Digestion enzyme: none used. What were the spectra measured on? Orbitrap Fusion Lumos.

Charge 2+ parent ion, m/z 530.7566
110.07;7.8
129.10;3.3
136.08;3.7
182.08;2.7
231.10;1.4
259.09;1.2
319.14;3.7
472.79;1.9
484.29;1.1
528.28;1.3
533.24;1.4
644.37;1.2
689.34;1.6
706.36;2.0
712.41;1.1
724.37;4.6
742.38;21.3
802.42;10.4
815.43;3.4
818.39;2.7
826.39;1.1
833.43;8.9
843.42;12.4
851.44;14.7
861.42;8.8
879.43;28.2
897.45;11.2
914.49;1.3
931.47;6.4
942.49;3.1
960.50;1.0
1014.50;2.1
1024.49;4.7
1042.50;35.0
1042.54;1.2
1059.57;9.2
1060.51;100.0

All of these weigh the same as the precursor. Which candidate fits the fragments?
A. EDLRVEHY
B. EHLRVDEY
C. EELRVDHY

Option C. Count of matched b and y ions: 5 for A, 3 for B and 10 for C.

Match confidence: 99%
Peak identities: 182.08 [y1]; 319.14 [y2]; 533.24 [y4]; 689.34 [y5]; 802.42 [y6]; 931.47 [y7]; 259.09 [b2]; 528.28 [b4]; 742.38 [b6]; 879.43 [b7]; 724.37 [b6-18]; 861.42 [b7-18]; 231.10 [a2]; 851.44 [a7]; 1060.51 [precursor]; 484.29 [int(LRVD)]; 110.07 [immonium H]; 136.08 [immonium Y]